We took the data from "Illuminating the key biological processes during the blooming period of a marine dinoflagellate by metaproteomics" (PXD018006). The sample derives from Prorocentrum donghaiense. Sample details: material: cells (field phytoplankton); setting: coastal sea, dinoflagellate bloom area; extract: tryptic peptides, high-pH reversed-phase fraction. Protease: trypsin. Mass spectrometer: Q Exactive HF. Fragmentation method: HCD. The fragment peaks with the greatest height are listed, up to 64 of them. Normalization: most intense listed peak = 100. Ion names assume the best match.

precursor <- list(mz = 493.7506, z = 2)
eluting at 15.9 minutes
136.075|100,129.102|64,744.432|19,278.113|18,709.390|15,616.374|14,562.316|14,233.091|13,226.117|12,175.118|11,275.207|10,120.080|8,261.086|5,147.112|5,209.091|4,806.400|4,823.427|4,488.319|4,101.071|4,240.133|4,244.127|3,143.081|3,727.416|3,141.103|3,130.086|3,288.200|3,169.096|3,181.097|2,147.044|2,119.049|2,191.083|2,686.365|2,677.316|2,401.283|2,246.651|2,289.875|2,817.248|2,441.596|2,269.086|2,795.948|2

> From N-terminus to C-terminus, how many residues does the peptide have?
Its length is 8 residues.

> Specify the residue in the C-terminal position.
That is lysine (K).

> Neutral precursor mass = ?
Take the m/z, subtract 1.00728, multiply what remains by 2, and you get 985.487 Da.

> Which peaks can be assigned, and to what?
147.11,y1 +K
275.21,y2 +K
562.32,y5 +GTE
709.39,y6 +F
823.43,y7 +N
278.11,b2 +YN
129.10,y1-H2O
130.09,y1-NH3
806.40,y7-NH3
261.09,b2-NH3
120.08,imm F
136.08,imm Y

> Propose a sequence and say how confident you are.
YNFGTEKK (99%)

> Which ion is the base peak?
The peak at m/z 136.075 belongs to imm Y, i.e. the immonium ion of tyrosine.

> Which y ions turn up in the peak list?
y1, y2, y5, y6 and y7.

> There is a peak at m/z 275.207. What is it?
m/z: 275.207 | Ion: y2 | Description: the last 2 residues (KK), charge 1+